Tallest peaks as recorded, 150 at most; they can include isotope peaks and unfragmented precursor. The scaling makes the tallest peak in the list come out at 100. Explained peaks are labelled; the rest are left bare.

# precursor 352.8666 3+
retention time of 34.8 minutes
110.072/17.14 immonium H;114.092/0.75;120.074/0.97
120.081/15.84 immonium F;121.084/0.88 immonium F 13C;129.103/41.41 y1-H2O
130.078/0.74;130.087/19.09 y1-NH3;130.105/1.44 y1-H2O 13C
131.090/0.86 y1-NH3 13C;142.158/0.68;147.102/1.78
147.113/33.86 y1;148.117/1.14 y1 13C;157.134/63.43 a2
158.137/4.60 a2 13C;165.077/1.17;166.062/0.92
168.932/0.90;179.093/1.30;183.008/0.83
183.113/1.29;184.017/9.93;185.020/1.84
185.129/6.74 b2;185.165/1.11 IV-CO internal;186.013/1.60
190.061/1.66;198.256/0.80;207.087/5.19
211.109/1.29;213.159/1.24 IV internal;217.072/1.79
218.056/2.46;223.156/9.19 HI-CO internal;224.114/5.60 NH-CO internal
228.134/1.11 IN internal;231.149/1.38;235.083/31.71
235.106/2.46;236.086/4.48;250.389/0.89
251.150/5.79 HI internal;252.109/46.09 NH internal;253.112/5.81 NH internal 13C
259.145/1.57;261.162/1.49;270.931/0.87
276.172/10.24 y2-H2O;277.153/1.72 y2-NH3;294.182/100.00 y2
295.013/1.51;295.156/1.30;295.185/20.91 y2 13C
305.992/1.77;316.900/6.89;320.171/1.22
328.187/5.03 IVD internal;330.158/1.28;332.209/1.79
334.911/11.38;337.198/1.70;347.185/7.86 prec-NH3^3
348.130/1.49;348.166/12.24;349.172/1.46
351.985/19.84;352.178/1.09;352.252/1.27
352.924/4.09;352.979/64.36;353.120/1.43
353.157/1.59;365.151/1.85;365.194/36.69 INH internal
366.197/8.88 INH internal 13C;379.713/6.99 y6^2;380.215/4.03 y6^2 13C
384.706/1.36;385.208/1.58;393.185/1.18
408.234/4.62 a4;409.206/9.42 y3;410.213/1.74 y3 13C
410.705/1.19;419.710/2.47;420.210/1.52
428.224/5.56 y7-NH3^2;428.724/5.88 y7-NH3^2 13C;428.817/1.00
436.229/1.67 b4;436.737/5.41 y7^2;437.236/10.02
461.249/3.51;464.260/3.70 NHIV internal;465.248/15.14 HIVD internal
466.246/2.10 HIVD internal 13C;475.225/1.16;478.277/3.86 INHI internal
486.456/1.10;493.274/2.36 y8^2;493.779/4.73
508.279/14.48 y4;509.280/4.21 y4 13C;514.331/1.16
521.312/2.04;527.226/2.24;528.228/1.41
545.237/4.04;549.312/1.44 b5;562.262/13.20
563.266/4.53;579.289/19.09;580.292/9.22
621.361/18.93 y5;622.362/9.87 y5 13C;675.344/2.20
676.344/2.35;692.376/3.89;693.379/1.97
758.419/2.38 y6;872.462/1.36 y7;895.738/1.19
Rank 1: AINHIVDFK
Estimated confidence: confident, 99%
Elemental formula: C49H77N13O13; Mass error: +1.5 ppm; Bond coverage: 8 of 8; Protein's organism: Homo sapiens; Order not shown by the fragments: none

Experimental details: This one is from Homo sapiens. Fragmentation was carried out by HCD.